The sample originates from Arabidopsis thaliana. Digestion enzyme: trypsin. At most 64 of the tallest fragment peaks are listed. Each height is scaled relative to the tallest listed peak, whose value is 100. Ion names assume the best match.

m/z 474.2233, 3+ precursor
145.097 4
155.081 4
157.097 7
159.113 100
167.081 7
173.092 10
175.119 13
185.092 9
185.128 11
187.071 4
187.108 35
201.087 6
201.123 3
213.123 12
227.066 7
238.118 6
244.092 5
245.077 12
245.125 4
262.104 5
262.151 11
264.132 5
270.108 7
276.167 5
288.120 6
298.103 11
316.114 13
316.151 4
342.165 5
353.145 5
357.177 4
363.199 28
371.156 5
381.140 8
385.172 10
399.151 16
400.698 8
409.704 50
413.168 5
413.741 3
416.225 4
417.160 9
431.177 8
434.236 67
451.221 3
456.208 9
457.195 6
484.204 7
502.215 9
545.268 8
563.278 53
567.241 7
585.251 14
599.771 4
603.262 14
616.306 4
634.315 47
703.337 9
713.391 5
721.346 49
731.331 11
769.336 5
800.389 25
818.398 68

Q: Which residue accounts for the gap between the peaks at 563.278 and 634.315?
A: A gap of 71.037 fits alanine (A), residue mass 71.037.

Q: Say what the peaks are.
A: 175.119 [y1]; 262.151 [y2]; 363.199 [y3]; 434.236 [y4]; 563.278 [y5]; 634.315 [y6]; 721.346 [y7]; 818.398 [y8]; 409.704 [y8++]; 187.108 [b2]; 316.151 [b3]; 431.177 [b4]; 502.215 [b5]; 603.262 [b6]; 245.125 [y2-NH3]; 416.225 [y4-H2O]; 545.268 [y5-H2O]; 616.306 [y6-H2O]; 703.337 [y7-H2O]; 800.389 [y8-H2O]; 400.698 [y8-H2O++]; 451.221 [y9-H2O++]; 413.168 [b4-H2O]; 484.204 [b5-H2O]; 585.251 [b6-H2O]; 769.336 [b8-H2O]; 159.113 [a2]; 145.097 [internal-AT-CO]; 155.081 [internal-AT-H2O]; 157.097 [internal-PS-CO]; 167.081 [internal-PS-H2O]; 173.092 [internal-AT]; 185.092 [internal-PS]; 187.071 [internal-DA]; 201.087 [internal-AE]; 227.066 [internal-ED-H2O]; 245.077 [internal-ED]; 270.108 [internal-DAT-H2O]; 288.120 [internal-DAT]; 298.103 [internal-EDA-H2O]; 316.114 [internal-EDA]; 357.177 [internal-ATPS]; 385.172 [internal-DATP]; 417.160 [internal-EDAT]; 456.208 [internal-PSAEA]

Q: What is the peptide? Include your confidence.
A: SVEDATPSAEATSR
Certainty: 99%

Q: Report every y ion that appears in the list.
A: y1, y2, y3, y4, y5, y6, y7 and y8.

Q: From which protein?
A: Flocculation protein (DUF1296) (At3g07660, Q0WUY5), residues 341 to 354 (other genes whose proteins hold it: 3).